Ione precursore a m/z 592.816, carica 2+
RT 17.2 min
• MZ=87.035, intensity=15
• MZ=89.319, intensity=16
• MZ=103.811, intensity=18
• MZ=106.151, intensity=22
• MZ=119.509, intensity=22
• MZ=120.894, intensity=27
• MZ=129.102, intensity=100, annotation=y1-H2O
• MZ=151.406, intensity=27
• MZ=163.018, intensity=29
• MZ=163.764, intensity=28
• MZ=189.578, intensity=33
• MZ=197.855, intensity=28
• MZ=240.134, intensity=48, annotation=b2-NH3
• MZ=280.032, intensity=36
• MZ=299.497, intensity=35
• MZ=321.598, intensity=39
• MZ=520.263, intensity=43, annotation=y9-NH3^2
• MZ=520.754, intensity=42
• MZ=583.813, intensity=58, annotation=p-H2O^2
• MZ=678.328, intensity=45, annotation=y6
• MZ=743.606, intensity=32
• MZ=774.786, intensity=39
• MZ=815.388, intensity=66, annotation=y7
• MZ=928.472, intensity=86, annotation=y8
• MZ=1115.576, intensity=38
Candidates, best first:
1) KQLHTAETEK 90%
Molecular formula: C50H85N15O18
Explained intensity: 46%
Bonds covered: 3 of 9
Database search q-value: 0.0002
Taxon: Prevotella intermedia
Precursor neutral mass: 1183.617 Da
Residues whose order the peaks leave open: K1-Q2, T5-K10

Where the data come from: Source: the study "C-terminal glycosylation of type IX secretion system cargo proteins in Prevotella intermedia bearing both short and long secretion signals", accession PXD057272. Sample: Prevotella intermedia ATCC 25611 = DSM 20706. Experimental condition: strain: ATCC 25611; medium: brain-heart infusion and tryptic soy broth with hemin, vitamin K and cysteine; time: 24 h growth. Enzyme used for proteolysis: trypsin. The data come from Orbitrap Fusion Lumos.